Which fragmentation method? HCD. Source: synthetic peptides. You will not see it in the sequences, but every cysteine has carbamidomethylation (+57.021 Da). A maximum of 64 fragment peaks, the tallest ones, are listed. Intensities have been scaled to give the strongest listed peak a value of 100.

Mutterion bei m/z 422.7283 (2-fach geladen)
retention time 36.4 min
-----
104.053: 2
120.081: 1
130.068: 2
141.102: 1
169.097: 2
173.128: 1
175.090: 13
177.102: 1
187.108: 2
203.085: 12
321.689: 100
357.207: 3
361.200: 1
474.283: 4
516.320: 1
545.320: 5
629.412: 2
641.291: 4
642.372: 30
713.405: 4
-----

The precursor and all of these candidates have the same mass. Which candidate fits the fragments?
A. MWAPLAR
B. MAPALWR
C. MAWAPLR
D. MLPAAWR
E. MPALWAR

Answer: B

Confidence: 99%
Fragment ions: 321.689 = y(5) 2+, 642.372 = y(5), 175.090 = a(2), 203.085 = b(2), 545.320 = y(4), 713.405 = y(6), 474.283 = y(3), 357.207 = y(6) 2+, 104.053 = immonium M, 169.097 = int AP, 361.200 = y(2), 141.102 = int AP-CO